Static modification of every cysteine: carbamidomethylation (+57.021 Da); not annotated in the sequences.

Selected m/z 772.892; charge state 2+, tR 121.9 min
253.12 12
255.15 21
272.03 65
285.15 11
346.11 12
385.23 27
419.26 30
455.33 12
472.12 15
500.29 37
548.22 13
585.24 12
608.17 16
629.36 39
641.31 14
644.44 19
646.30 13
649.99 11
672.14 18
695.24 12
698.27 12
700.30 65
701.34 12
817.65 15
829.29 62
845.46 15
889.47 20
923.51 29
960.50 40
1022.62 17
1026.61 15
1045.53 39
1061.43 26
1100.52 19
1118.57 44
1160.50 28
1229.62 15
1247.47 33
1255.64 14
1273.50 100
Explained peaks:
272.03  y2+ +PR
385.23  y3+ +I
500.29  y4+ +D
629.36  y5+ +E
700.30  y6+ +A
829.29  y7+ +E
960.50  y8+ +M
1061.43  y9+ +T
1118.57  y10+ +G
1247.47  y11+ +E
585.24  b6+
845.46  b8+ +ME
1045.53  b10+ +AE
1160.50  b11+ +D
1273.50  b12+ +I
255.15  y2-NH3+
1100.52  y10-H2O+
1229.62  y11-H2O+
698.27  b7-H2O+
1255.64  b12-H2O+
701.34  y6+ iso1
Candidate sequences:
1. ALIEGTMEAEDIPR	confident, 99%
Chemical formula: C65H109N17O24S
Calculated monoisotopic mass: 1543.7552 Da
Explained intensity: 70%
Bonds covered: 10 of 13

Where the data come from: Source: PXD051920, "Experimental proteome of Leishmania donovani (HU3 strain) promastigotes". Taxon: Leishmania donovani. Recorded for this sample: strain: HU3; material: promastigote cells; time: mid-logarithmic growth phase; medium: RPMI with 10% fetal bovine serum and hemin. Proteins were proteolysed with trypsin. Mass spectrometer: LTQ Orbitrap Velos. MS2 resolution: low (0.5 m/z tolerance).